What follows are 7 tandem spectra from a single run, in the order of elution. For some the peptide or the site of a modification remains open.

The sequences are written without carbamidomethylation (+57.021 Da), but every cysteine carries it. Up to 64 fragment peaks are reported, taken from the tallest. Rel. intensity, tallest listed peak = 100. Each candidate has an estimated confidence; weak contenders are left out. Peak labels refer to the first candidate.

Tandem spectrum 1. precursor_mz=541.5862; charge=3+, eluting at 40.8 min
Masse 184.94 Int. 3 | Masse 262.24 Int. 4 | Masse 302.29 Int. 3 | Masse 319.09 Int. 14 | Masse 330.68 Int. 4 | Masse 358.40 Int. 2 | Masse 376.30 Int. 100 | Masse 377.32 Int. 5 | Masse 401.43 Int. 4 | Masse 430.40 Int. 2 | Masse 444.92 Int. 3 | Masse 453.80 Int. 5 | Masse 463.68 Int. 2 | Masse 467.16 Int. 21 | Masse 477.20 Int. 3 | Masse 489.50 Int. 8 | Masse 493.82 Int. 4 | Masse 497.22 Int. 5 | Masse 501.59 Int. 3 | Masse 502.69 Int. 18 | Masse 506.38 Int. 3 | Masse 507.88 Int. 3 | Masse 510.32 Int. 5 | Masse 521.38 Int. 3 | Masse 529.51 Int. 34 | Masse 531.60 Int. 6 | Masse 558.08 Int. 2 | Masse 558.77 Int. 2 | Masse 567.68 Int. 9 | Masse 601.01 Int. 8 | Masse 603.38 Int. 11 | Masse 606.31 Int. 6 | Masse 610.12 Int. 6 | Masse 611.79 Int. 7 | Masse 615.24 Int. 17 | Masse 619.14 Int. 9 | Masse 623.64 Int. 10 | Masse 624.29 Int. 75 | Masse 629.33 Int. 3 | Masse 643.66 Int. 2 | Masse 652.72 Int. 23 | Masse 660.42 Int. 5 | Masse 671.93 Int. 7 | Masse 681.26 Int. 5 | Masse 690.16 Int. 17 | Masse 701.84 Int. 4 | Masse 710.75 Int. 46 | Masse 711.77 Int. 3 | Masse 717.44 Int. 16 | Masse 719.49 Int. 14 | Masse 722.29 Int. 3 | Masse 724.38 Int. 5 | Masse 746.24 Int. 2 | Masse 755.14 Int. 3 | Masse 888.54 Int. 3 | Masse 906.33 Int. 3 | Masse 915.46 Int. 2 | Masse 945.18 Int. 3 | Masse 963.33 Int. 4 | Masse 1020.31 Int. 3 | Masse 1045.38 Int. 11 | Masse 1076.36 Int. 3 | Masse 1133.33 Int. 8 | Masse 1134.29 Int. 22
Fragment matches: 262.24 (y2), 319.09 (y3), 376.30 (y4), 377.32 (y4 iso1), 453.80 (b9++), 467.16 (y11++), 502.69 (y12++), 567.68 (b13++), 603.38 (y7), 611.79 (y14++), 615.24 (b14-H2O++), 619.14 (b6), 624.29 (b14++), 652.72 (b15++), 660.42 (y8), 681.26 (b16++), 690.16 (b7), 710.75 (y16-H2O++), 717.44 (y9), 906.33 (b9), 963.33 (b10), 1020.31 (b11), 1134.29 (b13)
Likeliest peptide: AISESMAN[Deamidated]TGGGGLGGSR
Confidence: 95%
Elemental formula: C63H107N21O27S | Source protein: Uncharacterized protein (NPIL_72661, A0A8X6MMH5) | Observed mass: 1621.737 Da | Stretches of unproven order: A1-E4, S5-M6, N8-T9, S17-R18

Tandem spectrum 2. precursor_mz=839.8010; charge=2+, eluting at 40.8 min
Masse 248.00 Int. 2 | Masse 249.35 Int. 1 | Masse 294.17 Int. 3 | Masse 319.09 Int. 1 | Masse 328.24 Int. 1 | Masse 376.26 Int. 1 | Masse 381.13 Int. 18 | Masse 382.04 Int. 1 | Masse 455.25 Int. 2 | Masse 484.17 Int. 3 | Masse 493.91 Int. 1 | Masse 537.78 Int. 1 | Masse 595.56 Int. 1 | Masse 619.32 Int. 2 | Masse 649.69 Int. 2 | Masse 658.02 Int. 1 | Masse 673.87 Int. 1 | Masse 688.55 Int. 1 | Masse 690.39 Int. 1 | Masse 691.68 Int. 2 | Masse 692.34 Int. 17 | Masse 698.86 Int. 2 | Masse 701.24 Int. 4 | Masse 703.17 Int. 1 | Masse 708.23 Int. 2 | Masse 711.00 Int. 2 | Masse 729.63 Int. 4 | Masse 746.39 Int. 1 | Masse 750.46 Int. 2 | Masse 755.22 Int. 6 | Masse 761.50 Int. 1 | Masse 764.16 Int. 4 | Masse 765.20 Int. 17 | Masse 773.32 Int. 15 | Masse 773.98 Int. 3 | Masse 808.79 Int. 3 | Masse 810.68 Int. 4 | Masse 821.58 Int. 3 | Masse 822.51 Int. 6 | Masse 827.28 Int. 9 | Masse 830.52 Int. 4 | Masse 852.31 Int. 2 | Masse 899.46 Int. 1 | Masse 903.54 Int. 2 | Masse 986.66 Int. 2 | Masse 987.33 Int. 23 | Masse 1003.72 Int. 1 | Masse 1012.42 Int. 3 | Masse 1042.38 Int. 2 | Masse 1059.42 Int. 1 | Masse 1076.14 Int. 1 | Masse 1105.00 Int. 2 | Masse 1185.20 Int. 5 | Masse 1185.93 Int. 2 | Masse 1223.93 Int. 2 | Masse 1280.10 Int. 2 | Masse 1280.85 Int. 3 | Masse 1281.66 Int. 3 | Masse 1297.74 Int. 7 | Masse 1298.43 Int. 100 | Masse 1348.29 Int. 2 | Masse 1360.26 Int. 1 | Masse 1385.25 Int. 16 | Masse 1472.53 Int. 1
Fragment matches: 294.17 (y2), 381.13 (y3), 382.04 (y3 iso1), 692.34 (y6), 773.32 (b13++), 827.28 (b7), 852.31 (y7), 987.33 (b8), 1012.42 (y8), 1298.43 (b11)
Likeliest peptide: N[Ammonia-loss]GHYPDCCPTISCD
Confidence: 70%
Other candidates: other (30%)
Observed mass: 1677.587 Da

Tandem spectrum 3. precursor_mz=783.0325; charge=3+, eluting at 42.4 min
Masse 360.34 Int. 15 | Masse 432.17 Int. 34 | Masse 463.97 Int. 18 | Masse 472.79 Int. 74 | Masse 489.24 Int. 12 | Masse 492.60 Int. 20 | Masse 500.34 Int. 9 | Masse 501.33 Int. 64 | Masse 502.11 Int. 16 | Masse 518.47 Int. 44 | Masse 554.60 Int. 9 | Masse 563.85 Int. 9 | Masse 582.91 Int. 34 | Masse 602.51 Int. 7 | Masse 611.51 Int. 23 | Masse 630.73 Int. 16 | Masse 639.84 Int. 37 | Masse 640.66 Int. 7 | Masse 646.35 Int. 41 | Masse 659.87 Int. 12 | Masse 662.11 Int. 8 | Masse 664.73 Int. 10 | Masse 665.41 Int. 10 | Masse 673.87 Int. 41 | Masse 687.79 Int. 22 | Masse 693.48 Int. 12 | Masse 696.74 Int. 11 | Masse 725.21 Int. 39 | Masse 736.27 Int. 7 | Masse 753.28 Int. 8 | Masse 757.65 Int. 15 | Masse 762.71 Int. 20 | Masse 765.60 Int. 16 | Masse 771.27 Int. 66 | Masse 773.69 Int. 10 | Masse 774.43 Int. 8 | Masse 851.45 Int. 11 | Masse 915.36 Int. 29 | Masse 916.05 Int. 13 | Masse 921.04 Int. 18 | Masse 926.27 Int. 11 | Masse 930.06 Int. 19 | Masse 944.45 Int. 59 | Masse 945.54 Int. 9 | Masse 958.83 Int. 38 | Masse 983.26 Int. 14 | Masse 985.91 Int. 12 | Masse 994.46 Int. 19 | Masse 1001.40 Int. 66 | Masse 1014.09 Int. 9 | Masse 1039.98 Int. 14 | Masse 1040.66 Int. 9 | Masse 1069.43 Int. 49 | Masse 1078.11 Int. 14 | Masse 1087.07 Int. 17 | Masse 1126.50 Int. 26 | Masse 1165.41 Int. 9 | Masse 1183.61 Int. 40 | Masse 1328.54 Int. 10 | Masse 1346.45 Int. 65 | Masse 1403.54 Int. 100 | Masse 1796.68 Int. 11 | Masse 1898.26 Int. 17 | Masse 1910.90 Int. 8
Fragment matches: 489.24 (y4-H2O), 582.91 (y10++), 630.73 (y11-H2O++), 639.84 (y11++), 664.73 (y17+++), 696.74 (y12++), 725.21 (b6 or b19+++), 851.45 (y7-H2O), 921.04 (b16++), 1069.43 (b9), 1078.11 (b19-H2O++), 1087.07 (b19++), 1165.41 (b10-H2O), 1183.61 (b10)
Likeliest peptide: P[Oxidation]SRAHCCAINTPPQYAQGFR
Confidence: 20%
Other candidates: PSRAH[Oxidation]CCAINTPPQYAQGFR (5%); other (75%)
Observed mass: 2346.076 Da

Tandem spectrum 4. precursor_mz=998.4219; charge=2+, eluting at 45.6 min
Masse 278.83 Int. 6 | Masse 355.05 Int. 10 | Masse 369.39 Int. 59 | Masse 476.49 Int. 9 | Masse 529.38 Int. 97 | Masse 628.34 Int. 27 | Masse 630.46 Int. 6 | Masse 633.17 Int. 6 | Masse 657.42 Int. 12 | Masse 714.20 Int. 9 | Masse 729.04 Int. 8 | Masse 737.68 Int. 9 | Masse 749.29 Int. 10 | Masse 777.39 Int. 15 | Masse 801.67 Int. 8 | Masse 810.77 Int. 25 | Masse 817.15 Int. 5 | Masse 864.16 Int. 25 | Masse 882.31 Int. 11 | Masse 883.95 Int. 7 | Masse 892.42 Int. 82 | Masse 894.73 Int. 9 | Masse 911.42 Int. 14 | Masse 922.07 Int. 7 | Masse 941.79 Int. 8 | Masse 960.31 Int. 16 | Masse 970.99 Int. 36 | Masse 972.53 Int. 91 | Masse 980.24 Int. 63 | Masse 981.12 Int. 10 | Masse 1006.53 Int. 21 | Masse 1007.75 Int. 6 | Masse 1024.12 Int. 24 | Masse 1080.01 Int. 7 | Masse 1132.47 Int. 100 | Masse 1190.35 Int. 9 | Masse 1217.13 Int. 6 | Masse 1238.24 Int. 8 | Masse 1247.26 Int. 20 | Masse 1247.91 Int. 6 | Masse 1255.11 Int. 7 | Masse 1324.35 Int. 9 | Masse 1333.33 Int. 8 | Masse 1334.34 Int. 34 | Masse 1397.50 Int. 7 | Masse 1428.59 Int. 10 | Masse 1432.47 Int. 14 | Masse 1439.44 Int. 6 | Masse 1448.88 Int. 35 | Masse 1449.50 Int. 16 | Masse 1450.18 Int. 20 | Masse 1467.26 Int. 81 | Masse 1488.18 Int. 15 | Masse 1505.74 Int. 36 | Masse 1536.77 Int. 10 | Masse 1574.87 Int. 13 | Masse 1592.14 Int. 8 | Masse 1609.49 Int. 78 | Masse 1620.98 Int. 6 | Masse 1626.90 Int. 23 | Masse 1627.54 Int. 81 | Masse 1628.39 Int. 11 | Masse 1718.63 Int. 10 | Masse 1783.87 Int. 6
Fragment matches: 369.39 (y3), 529.38 (y4), 628.34 (y5), 749.29 (b7), 810.77 (y14++), 864.16 (b8), 892.42 (y15++), 941.79 (y16++), 972.53 (y8), 1006.53 (b9-H2O), 1132.47 (y9), 1190.35 (b11-H2O), 1247.26 (y10), 1334.34 (y11), 1448.88 (y12), 1449.50 (b13-H2O), 1505.74 (y13), 1609.49 (b14-H2O), 1627.54 (b14), 1628.39 (b14 iso1), 1783.87 (y15)
Likeliest peptide: LVYN[Deamidated]GNSDCPSCVCPPR
Confidence: 95%
Elemental formula: C81H126N24O29S3 | Source protein: Spider venom protein (NPIL_275751, A0A8X6U5C5) | Observed mass: 1994.829 Da | Stretches of unproven order: P10-C12, P15-R17

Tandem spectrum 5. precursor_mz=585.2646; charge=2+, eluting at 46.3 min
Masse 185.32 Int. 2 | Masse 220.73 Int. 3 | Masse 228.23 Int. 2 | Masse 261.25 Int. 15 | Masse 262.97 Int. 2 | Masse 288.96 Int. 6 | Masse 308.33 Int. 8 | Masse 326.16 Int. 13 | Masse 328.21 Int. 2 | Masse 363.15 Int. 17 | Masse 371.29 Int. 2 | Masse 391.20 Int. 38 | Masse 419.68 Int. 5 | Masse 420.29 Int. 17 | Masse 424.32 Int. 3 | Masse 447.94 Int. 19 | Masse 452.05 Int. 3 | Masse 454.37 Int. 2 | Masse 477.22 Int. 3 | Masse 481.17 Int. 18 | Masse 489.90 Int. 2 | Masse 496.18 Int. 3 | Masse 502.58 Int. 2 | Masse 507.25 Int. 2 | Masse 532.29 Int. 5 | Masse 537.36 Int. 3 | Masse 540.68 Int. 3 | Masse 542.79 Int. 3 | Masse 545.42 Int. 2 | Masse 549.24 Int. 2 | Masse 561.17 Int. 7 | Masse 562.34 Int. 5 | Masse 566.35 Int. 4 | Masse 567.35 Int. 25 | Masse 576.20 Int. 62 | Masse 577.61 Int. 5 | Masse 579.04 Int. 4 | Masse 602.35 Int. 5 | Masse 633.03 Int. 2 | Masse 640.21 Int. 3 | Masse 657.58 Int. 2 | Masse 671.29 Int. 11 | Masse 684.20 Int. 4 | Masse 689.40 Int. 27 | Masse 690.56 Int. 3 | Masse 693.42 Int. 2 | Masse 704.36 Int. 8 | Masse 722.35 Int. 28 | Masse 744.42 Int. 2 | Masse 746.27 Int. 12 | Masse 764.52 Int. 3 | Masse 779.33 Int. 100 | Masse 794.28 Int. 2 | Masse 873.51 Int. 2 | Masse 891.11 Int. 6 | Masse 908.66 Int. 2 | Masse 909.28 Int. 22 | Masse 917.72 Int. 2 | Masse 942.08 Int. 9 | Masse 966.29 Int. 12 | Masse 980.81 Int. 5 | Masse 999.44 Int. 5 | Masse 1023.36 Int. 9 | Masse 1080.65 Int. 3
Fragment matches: 228.23 (b3), 261.25 (y4), 363.15 (a4), 391.20 (b4), 420.29 (a5), 424.32 (y5), 447.94 (b5), 481.17 (y6), 545.42 (b6), 576.20 (p-H2O++), 602.35 (b7), 671.29 (b8-H2O), 689.40 (b8), 690.56 (b8 iso1), 704.36 (y9-H2O), 722.35 (y9), 746.27 (b9), 779.33 (y10), 909.28 (b10), 942.08 (y11), 966.29 (b11), 999.44 (y12), 1023.36 (b12)
Likeliest peptide: GIGYGPGSGYGGGA
Confidence: 99%
Elemental formula: C51H72N14O18 | Source protein: Major ampullate spidroin 3B variant 1 (MaSp3B1, A0A8X6QY90) | Observed mass: 1168.515 Da | Stretches of unproven order: G1-I2, G13-A14

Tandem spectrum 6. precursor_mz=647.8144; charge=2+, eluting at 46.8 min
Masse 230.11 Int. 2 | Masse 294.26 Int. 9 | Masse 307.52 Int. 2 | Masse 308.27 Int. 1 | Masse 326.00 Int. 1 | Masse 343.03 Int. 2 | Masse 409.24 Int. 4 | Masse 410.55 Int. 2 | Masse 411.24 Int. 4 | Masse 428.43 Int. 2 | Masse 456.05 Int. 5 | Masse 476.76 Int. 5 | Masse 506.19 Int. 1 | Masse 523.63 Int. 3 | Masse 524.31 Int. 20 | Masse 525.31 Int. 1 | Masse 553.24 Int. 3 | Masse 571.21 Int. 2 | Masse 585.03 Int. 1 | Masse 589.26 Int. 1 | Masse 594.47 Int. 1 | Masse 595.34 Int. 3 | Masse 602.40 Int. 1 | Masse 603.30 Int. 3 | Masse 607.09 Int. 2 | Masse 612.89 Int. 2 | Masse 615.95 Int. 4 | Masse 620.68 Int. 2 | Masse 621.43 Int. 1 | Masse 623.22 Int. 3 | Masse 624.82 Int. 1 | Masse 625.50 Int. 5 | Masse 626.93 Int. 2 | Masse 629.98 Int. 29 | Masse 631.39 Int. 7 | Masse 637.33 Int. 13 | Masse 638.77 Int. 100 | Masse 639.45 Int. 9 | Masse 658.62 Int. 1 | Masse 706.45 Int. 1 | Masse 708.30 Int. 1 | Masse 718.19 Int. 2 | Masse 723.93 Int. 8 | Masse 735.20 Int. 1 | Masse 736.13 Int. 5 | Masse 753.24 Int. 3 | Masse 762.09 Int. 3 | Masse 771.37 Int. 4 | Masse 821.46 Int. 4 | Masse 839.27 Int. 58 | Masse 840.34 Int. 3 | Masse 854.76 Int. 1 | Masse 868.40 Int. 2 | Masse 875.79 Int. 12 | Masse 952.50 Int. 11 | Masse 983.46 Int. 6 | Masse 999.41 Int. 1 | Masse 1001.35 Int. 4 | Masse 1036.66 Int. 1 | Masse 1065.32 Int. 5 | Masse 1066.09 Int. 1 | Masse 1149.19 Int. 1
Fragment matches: 294.26 (y2), 343.03 (b3), 409.24 (y3), 456.05 (b4), 476.76 (y8++), 524.31 (y4 or y9-H2O++), 553.24 (b5-H2O), 571.21 (b5), 637.33 (y5), 638.77 (p-H2O++), 753.24 (b7-H2O), 771.37 (b7), 839.27 (y7), 840.34 (y7 iso1), 868.40 (b8-H2O), 952.50 (y8), 983.46 (b9-H2O), 1001.35 (b9), 1065.32 (y9)
Likeliest peptide: QTLIN[Deamidated]SIN[Deamidated]DM[Oxidation]K
Confidence: 99%
Elemental formula: C53H91N13O22S | Source protein: Major ampullate spidroin 3B variant 1 (MaSp3B1, A0A8X6QY90) | Observed mass: 1293.614 Da | Stretches of unproven order: Q1-T2, M10-K11

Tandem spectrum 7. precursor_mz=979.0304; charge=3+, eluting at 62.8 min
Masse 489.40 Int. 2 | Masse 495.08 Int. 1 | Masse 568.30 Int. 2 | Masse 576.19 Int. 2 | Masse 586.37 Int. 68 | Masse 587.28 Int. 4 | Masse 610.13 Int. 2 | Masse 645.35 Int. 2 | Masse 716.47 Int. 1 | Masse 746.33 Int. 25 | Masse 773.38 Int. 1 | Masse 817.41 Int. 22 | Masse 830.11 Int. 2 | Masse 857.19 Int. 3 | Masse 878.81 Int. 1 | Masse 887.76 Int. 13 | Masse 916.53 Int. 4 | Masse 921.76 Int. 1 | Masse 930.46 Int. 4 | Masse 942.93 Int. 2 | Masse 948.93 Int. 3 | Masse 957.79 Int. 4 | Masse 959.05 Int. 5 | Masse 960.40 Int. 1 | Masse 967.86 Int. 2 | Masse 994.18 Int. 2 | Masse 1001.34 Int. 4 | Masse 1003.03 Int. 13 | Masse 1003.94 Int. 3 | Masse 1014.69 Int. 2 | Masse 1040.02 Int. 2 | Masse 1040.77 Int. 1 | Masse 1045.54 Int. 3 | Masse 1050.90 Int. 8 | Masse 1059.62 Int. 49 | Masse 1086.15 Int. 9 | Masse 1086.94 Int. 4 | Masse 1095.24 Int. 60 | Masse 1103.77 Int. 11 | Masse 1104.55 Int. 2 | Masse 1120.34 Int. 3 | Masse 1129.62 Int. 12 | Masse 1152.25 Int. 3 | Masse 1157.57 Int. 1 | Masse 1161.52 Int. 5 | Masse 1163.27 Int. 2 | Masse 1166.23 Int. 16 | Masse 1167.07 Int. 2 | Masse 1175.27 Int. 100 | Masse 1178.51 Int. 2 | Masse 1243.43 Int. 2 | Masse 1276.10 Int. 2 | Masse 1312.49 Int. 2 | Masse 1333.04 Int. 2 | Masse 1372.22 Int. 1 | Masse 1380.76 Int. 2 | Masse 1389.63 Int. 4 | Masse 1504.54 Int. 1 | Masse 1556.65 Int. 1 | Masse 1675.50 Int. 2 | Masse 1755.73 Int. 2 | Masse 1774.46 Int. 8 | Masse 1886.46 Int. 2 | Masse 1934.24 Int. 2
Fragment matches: 489.40 (y4), 586.37 (y5), 587.28 (y5 iso1), 610.13 (b5), 746.33 (y6), 817.41 (y7), 857.19 (b7), 887.76 (b18++), 916.53 (y19++), 930.46 (y8), 959.05 (b19-H2O++), 1001.34 (y9), 1003.03 (b20++), 1050.90 (b21-H2O++), 1059.62 (b21++), 1095.24 (b22++), 1161.52 (y10), 1166.23 (b23-H2O++), 1175.27 (b23++), 1504.54 (b15), 1675.50 (b17)
Likeliest peptide: NN[Deamidated]GYCSCSCN[Deamidated]GGGGGGNVCAIACPPGCR
Confidence: 80%
Other candidates: N[Deamidated]NGYCSCSCN[Deamidated]GGGGGGNVCAIACPPGCR (15%)
Observed mass: 2934.069 Da

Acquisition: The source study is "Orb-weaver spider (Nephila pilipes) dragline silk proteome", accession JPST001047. Sample: Nephila pilipes. Recorded for this sample: material: dragline silk. For digestion, trypsin was used. The data come from LTQ Orbitrap. Expect fragment mass errors of up to 0.5 m/z.